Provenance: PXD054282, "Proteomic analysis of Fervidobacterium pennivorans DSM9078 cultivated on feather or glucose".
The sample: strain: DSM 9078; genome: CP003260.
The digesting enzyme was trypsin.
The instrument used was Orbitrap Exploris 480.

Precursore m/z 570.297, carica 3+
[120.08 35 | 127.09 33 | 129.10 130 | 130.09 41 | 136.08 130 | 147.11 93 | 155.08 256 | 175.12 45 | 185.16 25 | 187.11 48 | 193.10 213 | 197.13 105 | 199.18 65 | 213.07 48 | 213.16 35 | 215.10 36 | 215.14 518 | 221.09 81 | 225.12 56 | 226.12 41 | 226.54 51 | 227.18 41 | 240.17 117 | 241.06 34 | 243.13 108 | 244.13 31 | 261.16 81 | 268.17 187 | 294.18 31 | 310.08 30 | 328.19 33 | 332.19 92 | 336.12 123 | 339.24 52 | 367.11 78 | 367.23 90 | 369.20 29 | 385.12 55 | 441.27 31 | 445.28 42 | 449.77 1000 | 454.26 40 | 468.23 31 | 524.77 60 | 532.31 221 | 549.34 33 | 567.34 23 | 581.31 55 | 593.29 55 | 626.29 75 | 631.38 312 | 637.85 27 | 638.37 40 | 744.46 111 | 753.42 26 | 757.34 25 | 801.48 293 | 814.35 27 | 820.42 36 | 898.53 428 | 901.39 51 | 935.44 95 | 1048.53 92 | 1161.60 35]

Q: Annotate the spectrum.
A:
175.12	y1+ +R
369.20	y3+ +GH
593.29	y5+ +SH
820.42	y7+ +NL
935.44	y8+ +D
468.23	y8++
1048.53	y9+ +L
524.77	y9++
581.31	y10++ +I
637.85	y11++ +I
221.09	b2+ +GY
336.12	b3+ +D
193.10	a2+
136.08	Y immonium

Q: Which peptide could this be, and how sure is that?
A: GYDVIILDNLSHGHR - confident, 99%
Probably co-isolated: ELPGIVSIANK (2+, m/z 570.83): y1+ 147.11, b2+ 243.13, y2+ 261.16, y3+ 332.19, y4+ 445.28, y5+ 532.31, y6+ 631.38, y7+ 744.46, y8+ 801.48, y9+ 898.53